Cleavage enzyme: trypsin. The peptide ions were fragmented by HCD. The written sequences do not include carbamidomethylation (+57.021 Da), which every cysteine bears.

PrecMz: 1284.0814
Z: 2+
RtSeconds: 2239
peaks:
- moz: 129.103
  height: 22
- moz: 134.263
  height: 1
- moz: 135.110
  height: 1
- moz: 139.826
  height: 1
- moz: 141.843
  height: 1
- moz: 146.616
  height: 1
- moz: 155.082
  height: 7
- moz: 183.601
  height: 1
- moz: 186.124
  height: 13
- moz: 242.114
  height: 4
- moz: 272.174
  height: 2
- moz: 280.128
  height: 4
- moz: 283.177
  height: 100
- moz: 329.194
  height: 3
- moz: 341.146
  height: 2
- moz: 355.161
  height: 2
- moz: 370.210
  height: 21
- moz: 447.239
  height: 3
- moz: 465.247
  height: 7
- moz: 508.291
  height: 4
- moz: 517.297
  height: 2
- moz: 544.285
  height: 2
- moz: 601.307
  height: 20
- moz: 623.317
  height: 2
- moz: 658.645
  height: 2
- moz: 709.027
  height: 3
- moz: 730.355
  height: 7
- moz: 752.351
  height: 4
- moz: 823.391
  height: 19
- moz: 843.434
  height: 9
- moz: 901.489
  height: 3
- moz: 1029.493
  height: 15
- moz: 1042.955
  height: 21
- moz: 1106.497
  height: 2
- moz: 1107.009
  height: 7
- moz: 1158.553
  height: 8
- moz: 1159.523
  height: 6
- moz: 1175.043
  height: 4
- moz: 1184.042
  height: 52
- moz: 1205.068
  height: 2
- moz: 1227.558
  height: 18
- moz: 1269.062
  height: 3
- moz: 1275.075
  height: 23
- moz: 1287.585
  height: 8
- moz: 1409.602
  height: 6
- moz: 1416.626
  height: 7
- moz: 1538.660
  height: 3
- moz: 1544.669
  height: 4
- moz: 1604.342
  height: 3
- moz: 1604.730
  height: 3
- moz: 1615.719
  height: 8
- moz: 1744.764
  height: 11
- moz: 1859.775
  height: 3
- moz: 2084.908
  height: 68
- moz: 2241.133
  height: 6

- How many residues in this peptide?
  26 residues long.

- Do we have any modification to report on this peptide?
  Yes. Present: acetylation on the N-terminus.

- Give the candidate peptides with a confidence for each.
  [Acetyl]-ASPGKPGADEAQEEEGELEGGSAGPR [99%]

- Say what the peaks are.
  272.174 [y2 +PR], 329.194 [y3 +G], 544.285 [y6 +GSA], 601.307 [y7 +G], 730.355 [y8 +E], 843.434 [y9 +L], 1029.493 [y11 +GE], 1158.553 [y12 +E], 1287.585 [y13 +E], 1416.626 [y14 +E], 1544.669 [y15 +Q], 1615.719 [y16 +A], 1744.764 [y17 +E], 1859.775 [y18 +D], 2084.908 [y21 +PGA], 1042.955 [y21 2+], 1107.009 [y22 2+ +K], 1184.042 [y24 2+ +PG], 1227.558 [y25 2+ +S], 355.161 [b4], 823.391 [b9], 1409.602 [b14], 1538.660 [b15 +E], 1175.043 [y24-H2O 2+], 280.128 [b3-H2O], 465.247 [b5-H2O], 1275.075 [prec-H2O 2+], 155.082 [int PG], 186.124 [int GK], 242.114 [int SPG], 283.177 [int PGK], 341.146 [int PGAD], 370.210 [int SPGK], 508.291 [int PGKPGA]

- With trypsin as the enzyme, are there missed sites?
  Zero missed sites.